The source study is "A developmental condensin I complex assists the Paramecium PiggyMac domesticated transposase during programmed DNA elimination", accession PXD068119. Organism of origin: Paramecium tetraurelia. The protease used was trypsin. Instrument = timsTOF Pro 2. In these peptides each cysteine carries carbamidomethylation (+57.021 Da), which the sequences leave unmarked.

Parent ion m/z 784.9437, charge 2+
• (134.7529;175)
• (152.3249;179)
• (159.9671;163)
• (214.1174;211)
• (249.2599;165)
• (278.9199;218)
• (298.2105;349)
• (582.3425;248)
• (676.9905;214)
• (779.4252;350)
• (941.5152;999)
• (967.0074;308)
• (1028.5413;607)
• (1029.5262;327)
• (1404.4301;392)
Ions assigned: 941.5152 (y(8)); 1028.5413 (y(9) +S); 214.1174 (b(2) +VN)
Candidates, best first:
- VNITLSPTPFVPQR	low, 60%
Neutral mass: 1567.873 Da